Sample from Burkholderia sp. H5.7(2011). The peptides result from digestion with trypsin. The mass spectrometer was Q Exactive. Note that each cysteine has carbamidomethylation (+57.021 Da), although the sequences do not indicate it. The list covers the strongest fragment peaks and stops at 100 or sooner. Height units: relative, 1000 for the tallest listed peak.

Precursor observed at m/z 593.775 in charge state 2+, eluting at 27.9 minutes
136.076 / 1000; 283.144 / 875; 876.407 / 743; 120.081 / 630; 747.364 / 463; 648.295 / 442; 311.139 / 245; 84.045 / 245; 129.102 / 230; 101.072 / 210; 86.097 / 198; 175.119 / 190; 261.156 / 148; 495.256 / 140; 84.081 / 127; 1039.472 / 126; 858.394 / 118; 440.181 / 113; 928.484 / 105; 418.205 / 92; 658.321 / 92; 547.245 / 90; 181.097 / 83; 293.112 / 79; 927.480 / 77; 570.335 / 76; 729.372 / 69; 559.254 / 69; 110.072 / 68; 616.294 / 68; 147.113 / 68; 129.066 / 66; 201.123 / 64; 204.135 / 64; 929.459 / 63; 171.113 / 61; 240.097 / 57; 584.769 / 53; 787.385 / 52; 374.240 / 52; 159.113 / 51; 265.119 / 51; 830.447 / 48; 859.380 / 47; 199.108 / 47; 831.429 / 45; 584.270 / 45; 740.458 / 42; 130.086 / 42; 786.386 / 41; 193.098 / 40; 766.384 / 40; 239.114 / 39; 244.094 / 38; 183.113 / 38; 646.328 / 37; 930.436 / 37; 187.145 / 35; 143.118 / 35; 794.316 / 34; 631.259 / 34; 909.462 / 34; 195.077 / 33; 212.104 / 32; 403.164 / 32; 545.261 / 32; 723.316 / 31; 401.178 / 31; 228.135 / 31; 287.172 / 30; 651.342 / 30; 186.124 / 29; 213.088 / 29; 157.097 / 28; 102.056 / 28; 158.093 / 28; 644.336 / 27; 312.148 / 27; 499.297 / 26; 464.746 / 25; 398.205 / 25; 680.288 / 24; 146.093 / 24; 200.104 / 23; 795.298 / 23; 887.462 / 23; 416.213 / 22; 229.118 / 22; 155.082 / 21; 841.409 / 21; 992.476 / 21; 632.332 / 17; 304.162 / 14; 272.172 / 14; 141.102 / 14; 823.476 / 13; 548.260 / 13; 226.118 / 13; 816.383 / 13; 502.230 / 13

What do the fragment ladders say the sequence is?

The precursor sits at m/z 593.775 with charge 2+, so the neutral mass is 1185.535 Da.

Starting from water plus a proton (19.018), the y series reads from the C-terminus:
y1 175.119: +156.101 = R
y2 304.162: +129.043 = E
y3 418.205: +114.043 = N
y4 547.245: +129.040 = E
y5 648.295: +101.050 = T
y6 747.364: +99.069 = V
y7 876.407: +129.043 = E
y8 1039.472: +163.065 = Y
Interval from the last y ion to the full peptide (MH+): 147.07 = F

b series, N-terminal residue first, counted from a proton (1.007):
b2 311.139: +310.132 = a mass that would fit F + Y
b3 440.181: +129.042 = E

Match = FYEVTENER, mass (calc.) = 1185.530 Da.

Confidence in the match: confident, 99%
Fragment assignments: 175.119 y1, 304.162 y2, 418.205 y3, 547.245 y4, 648.295 y5, 747.364 y6, 876.407 y7, 1039.472 y8, 311.139 b2, 440.181 b3, 158.093 y1-NH3, 401.178 y3-NH3, 265.119 y4-H2O²⁺, 858.394 y7-H2O, 859.380 y7-NH3, 283.144 a2, 584.769 precursor-H2O²⁺, 183.113 int VT-H2O, 201.123 int VT, 229.118 int EV, 244.094 int EN, 293.112 int YE, 84.045 immonium E-H2O, 102.056 immonium E, 120.081 immonium F, 136.076 immonium Y